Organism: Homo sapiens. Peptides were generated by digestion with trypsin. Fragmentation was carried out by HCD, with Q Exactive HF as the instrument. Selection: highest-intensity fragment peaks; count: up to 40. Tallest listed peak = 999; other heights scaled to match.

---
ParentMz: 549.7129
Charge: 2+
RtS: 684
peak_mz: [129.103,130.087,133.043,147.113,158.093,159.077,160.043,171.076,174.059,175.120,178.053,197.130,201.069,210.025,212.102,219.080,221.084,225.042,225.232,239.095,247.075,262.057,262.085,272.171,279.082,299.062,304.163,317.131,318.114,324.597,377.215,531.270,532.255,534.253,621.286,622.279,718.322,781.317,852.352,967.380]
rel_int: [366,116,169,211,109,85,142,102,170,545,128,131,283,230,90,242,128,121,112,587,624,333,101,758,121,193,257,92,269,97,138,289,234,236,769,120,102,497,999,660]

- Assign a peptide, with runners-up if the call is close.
  MDAC[Carbamidomethyl]STEER 99%

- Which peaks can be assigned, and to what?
  y(1) = 175.120, y(2) = 304.163, y(4) = 534.253, y(5) = 621.286, y(6) = 781.317, y(7) = 852.352, y(8) = 967.380, b(2) = 247.075, b(3) = 318.114, y(1)-NH3 = 158.093, a(2) = 219.080, imm(C(cam)) = 133.043

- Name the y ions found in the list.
  y1, y2, y4, y5, y6, y7 and y8.